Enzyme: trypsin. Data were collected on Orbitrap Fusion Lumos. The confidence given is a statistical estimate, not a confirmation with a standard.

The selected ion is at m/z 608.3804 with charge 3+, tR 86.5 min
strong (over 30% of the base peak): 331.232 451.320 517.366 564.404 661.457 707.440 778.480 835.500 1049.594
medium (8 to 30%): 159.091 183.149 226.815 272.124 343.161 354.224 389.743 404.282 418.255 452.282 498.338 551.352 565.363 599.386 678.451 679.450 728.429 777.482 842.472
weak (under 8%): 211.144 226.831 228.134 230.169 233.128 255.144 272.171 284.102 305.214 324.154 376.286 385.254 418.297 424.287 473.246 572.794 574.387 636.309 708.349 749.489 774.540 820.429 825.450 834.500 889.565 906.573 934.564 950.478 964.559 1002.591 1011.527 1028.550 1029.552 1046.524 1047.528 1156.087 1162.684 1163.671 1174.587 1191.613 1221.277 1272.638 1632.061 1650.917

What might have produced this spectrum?
(tmtpro)-FVGVAGVDLPLK(tmtpro) [confident, 99%]

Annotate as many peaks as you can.
- y3, 661.457
- b4, 707.440
- y1, 451.320
- b6, 835.500
- b8, 1049.594
- y2, 564.404
- b5, 778.480
- y3^2, 331.232
- a4, 679.450
- b2, 551.352
- b1, 452.282
- internal AGVD, 343.161
- internal GVD, 272.124
- internal LP-28, 183.149
- tag ion, 305.214
- y5, 889.565
- y4, 774.540
- internal LP, 211.144
- internal GVA, 228.134
- a1, 424.287
- b9, 1162.684
- b7, 934.564
- a7, 906.573

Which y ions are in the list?
y1, y2, y3, y4 and y5.

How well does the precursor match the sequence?
m/z (calc) = 608.3811; error = -1.1 ppm.